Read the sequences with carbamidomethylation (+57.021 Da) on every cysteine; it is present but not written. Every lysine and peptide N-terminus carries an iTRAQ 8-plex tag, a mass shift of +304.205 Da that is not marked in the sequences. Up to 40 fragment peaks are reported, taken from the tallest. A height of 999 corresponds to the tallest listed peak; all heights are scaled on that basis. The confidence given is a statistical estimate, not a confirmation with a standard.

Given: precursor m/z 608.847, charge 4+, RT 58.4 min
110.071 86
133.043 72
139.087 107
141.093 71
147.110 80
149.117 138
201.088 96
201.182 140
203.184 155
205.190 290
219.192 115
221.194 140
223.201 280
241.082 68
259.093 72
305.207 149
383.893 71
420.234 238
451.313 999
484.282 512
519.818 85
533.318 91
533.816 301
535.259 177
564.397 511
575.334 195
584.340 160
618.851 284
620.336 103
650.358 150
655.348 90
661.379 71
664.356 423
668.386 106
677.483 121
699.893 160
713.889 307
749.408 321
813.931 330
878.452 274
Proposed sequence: DDKVTCVAEELLK
Match probability: 0.99
Mods: only the fixed ones
Theoretical neutral mass: 2431.3760 Da
Share of listed intensity explained: 64%
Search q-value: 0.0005
Neutral mass: 2431.359 Da
Interpreted peaks:
imm C(cam) 133.04
whole tag 305.21
b1 420.23
y1 451.31
b3^2+ 484.28
b4^2+ 533.82
b2 535.26
y2 564.40
b5-H2O^2+ 575.33
b5^2+ 584.34
b6-H2O^2+ 655.35
b6^2+ 664.36
y3 677.48
b7^2+ 713.89
b8^2+ 749.41
b9^2+ 813.93
b10^2+ 878.45

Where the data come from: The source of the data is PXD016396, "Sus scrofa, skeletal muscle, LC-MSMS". The sample was obtained from Sus scrofa domesticus. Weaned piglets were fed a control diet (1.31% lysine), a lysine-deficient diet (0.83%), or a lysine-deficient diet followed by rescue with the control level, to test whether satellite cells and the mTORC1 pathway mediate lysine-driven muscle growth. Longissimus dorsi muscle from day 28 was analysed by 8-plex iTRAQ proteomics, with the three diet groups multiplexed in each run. Recorded for this sample: run type: fraction series; strain: Duroc x Landrace x Large White crossbred; material: longissimus dorsi skeletal muscle; multiplexed diets: control (1.31% lysine), lysine deficiency (0.83% lysine), lysine rescue, pooled reference; fraction: 10. Enzyme: trypsin. Instrument = Orbitrap Fusion; fragmentation = HCD.